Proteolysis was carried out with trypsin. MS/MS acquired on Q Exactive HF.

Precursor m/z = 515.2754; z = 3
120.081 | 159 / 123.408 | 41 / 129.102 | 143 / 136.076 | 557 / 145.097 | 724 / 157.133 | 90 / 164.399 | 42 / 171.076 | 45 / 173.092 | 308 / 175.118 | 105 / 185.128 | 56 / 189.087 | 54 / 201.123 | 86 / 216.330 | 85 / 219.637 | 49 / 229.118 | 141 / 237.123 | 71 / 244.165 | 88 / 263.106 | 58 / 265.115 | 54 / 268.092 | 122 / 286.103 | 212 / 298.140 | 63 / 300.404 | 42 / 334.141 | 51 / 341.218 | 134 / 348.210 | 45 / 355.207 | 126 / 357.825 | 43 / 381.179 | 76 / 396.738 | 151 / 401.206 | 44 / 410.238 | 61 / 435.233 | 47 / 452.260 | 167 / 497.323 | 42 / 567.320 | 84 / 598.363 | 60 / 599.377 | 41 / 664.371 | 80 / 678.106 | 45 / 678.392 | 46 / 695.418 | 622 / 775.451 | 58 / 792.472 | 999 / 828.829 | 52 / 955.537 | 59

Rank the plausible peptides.
#1 TALDSTYPPTRPPK (confidence 0.99)

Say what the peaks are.
244.165 = y2 | 341.218 = y3 | 497.323 = y4 | 598.363 = y5 | 695.418 = y6 | 348.210 = y6(2+) | 792.472 = y7 | 396.738 = y7(2+) | 955.537 = y8 | 173.092 = b2 | 401.206 = b4 | 129.102 = y1-H2O | 678.392 = y6-NH3 | 775.451 = y7-NH3 | 145.097 = a2 | 157.133 = AL-CO internal | 171.076 = ST-H2O internal | 185.128 = AL internal | 189.087 = ST internal | 201.123 = LD-CO internal | 229.118 = LD internal | 237.123 = TY-CO internal | 265.115 = TY internal | 355.207 = PTR internal | 452.260 = PPTR internal | 136.076 = Y immonium

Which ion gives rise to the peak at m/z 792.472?
It is y7 at m/z 792.472: the last 7 residues (PPTRPPK), charge 1+.

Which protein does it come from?
Probable beta-glucosidase F (bglF, Q4WMU3, Aspergillus fumigatus), residues 673 to 686.